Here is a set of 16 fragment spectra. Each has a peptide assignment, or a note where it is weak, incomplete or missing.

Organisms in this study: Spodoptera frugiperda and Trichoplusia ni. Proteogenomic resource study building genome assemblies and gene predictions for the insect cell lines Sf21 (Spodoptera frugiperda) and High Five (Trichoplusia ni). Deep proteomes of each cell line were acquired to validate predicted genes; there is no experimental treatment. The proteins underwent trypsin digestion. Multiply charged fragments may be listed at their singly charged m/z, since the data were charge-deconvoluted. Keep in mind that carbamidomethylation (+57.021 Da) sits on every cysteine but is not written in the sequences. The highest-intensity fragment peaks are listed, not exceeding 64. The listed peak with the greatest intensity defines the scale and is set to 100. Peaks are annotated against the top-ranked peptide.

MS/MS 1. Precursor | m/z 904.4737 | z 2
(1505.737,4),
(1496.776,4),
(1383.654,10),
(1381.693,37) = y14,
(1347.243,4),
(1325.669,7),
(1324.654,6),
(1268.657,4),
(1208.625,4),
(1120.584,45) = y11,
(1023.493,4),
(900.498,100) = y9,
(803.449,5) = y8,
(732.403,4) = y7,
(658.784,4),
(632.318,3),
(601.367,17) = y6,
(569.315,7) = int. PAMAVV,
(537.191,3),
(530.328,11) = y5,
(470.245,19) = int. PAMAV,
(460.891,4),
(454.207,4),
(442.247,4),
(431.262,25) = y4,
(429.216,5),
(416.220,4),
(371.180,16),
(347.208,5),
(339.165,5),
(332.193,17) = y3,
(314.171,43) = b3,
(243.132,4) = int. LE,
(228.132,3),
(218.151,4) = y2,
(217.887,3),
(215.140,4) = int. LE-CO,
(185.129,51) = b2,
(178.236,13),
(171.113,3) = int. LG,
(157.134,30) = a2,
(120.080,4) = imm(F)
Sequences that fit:
1) ALELGGFGYPAMAVVNAK, probability 99%
Modifications: none
Termini: one end was not made by the enzyme

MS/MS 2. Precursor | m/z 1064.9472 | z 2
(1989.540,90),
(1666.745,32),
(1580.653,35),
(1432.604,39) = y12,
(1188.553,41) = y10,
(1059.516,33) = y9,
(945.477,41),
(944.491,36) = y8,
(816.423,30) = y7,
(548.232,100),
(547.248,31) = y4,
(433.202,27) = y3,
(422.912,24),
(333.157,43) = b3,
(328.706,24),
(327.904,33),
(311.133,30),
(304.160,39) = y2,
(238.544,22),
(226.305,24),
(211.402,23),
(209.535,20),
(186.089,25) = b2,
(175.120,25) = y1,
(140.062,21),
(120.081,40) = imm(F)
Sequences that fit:
1) NAFGCFDEEN(deam)QGVINEER, probability 95%
Modifications: deamidation on N10

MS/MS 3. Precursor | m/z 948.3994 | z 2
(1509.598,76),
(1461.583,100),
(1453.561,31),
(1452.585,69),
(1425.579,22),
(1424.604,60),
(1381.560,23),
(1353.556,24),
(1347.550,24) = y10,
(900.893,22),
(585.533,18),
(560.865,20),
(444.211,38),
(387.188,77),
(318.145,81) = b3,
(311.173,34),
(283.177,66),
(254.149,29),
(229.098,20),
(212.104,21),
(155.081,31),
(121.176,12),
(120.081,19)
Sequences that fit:
1) SMVETENYHRNEDDR as its M+1 isotope, probability 20%
2) SMVETEN(deam)YHRNEDDR, probability 5%

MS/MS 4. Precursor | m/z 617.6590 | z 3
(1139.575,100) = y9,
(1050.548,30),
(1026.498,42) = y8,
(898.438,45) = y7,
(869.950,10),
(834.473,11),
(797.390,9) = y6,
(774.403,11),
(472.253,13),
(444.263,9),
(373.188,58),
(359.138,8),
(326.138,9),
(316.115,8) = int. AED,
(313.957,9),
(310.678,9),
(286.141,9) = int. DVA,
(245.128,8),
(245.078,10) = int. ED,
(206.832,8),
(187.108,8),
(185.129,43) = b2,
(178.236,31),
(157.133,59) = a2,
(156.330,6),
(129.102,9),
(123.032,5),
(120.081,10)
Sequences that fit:
1) LAEDVAILQTLEN(deam)HQR, probability 80%
2) LAEDVAILQTLENHQ(deam)R, probability 10%

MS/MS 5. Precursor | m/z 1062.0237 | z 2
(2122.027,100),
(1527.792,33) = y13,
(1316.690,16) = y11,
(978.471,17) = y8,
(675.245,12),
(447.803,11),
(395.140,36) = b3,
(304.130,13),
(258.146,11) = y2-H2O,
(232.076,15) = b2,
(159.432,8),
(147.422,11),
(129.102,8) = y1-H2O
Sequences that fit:
1) ACYLSPNPLKEETLETEK as its M+1 isotope, probability 90%
Modifications: only the fixed ones

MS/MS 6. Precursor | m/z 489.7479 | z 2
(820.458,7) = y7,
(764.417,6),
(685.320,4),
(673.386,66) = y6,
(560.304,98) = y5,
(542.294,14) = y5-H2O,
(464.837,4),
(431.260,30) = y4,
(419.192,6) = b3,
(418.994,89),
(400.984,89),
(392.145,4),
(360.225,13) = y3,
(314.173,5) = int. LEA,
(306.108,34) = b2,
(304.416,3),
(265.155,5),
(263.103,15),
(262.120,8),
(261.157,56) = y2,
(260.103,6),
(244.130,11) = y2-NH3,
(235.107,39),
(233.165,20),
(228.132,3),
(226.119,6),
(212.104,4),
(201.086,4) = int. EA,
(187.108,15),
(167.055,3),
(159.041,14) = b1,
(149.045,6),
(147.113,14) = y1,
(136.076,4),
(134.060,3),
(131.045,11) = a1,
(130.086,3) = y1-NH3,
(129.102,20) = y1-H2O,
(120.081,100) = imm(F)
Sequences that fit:
1) (carb)-DFLEAVNK, probability 90%
Modifications: carbamylation on the N-terminus

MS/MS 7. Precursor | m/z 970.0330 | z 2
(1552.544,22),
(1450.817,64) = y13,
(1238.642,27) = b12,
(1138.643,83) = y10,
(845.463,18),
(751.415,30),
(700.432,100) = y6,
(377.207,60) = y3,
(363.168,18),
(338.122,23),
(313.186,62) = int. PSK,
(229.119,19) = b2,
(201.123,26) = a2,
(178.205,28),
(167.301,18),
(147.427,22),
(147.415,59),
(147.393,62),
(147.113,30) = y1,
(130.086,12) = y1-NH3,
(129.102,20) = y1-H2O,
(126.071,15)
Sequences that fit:
1) EVTSAPSKPNNIPLITEK as its M+1 isotope, probability 90%
Modifications: none

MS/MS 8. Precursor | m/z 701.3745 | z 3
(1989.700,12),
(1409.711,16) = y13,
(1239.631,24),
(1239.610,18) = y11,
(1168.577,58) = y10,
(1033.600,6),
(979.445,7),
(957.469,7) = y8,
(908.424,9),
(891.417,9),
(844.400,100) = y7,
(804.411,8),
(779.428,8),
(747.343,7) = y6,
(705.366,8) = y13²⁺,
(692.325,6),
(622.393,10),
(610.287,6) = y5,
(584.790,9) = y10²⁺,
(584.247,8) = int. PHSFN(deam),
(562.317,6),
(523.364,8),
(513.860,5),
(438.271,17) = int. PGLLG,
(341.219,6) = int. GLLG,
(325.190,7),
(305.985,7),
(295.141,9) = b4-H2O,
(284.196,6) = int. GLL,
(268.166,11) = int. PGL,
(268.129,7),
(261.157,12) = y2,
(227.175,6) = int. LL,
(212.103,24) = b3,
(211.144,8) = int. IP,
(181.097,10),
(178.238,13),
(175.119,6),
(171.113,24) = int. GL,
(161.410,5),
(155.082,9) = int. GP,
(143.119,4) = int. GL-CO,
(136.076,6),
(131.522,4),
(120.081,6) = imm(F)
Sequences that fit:
1) GGPTPGLLGIAPNIPHSFN(deam)NK, probability 80%
2) GGPTPGLLGIAPNIPHSFNN(deam)K, probability 5%

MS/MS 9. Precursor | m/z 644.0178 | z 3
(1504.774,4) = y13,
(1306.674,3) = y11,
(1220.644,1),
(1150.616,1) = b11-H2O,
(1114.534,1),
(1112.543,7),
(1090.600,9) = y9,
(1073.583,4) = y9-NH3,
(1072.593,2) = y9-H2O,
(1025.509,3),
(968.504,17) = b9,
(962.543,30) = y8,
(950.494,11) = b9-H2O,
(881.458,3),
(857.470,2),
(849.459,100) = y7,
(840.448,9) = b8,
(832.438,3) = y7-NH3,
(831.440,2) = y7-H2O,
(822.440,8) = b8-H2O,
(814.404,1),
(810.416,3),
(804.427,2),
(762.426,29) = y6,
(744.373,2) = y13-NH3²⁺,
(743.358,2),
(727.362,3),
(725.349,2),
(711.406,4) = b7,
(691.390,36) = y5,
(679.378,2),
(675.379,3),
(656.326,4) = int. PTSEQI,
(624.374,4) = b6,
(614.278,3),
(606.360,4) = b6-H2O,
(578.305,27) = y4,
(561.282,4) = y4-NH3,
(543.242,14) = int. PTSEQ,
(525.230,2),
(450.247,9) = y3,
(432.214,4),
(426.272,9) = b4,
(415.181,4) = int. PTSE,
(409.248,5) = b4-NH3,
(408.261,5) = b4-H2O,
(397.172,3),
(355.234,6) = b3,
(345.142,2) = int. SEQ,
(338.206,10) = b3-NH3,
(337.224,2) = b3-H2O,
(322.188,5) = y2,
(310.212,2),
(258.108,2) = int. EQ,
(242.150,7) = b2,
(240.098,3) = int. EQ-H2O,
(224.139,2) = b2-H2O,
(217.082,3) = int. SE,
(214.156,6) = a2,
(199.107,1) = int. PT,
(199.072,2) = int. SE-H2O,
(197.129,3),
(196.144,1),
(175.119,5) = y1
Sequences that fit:
1) QLLAPTSEQISAIQQFR, probability 99%
Modifications: none
Termini: one end was not made by the enzyme

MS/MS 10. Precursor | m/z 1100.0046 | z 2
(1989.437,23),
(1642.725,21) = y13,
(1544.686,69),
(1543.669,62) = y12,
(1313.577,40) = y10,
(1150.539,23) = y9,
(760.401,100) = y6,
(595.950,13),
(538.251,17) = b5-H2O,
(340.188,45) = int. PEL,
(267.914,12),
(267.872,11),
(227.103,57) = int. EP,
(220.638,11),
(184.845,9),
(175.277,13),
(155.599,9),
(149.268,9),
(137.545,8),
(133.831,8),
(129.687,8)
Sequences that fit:
1) SEPELVTEYCTEPPVEYR as its M+1 isotope, probability 90%
Modifications: only the fixed ones

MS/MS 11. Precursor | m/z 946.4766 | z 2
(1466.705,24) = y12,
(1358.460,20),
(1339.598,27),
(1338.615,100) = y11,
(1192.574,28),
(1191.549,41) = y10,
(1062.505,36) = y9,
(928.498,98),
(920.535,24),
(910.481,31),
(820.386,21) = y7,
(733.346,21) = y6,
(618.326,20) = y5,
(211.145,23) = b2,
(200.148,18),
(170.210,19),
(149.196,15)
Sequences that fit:
1) LPVDKFEELSDVSQER as its M+1 isotope, probability 99%
Modifications: none

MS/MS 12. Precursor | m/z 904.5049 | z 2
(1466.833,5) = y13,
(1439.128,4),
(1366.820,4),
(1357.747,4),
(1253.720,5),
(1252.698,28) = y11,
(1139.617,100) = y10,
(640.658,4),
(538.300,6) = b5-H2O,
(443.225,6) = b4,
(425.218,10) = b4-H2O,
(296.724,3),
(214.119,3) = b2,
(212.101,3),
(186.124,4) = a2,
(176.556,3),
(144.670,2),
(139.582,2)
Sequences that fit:
1) NVQTIIPALELANQQR, probability 90%
Modifications: none
Termini: one end was not made by the enzyme

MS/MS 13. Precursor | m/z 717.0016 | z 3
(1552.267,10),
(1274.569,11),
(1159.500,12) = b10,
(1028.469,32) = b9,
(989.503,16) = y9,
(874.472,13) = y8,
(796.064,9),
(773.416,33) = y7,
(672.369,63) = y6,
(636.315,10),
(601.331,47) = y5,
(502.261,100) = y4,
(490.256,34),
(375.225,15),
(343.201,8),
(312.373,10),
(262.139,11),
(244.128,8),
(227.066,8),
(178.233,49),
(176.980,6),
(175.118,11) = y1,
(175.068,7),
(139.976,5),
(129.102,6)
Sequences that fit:
1) KNNLENEDAMDTTAVPTER as its M+1 isotope, probability 90%
Modifications: none

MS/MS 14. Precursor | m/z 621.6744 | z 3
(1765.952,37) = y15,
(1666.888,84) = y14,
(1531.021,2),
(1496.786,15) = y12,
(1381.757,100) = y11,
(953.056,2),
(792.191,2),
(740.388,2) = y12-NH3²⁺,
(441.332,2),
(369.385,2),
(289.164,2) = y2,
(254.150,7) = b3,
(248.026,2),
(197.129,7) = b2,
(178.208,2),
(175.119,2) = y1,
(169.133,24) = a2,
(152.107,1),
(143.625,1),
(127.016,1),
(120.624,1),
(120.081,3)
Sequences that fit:
1) PVGIDPLQILNERENR, probability 90%
Modifications: none

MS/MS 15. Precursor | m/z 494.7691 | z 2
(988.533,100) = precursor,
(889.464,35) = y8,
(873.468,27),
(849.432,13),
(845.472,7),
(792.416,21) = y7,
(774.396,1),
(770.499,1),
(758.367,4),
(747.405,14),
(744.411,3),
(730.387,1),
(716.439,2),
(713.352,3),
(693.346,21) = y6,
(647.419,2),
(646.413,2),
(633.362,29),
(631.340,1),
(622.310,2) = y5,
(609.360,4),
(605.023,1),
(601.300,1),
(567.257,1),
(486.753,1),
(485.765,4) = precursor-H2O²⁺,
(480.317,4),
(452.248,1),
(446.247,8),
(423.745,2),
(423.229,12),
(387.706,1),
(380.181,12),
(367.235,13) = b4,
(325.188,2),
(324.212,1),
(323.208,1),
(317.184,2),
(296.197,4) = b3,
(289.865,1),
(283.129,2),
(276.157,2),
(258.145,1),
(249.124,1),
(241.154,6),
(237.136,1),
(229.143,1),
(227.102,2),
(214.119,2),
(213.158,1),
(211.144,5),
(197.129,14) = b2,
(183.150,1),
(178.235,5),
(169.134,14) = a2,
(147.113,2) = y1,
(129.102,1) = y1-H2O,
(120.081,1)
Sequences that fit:
1) VPVACAMLK, probability 98%
Modifications: only the fixed ones
Termini: one end was not made by the enzyme

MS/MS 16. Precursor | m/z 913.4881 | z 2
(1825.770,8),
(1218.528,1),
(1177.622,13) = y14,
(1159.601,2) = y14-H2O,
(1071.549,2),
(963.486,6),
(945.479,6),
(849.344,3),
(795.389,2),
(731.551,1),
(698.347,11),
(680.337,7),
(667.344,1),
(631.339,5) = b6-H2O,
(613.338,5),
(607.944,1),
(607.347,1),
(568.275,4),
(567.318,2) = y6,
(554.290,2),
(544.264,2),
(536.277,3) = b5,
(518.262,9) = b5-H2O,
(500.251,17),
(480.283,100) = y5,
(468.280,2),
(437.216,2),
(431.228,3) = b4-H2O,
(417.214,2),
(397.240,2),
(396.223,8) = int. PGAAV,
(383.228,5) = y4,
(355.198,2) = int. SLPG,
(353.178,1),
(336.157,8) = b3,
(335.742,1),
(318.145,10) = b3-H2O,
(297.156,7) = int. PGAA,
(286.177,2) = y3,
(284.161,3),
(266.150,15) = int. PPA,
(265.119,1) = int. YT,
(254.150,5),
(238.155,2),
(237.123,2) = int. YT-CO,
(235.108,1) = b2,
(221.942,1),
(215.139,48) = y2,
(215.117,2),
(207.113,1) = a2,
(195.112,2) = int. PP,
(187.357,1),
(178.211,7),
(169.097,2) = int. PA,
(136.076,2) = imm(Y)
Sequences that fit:
1) AYTLSLPGAAVSAGSPPAPV, probability 90%
Modifications: none
Termini: one end was not made by the enzyme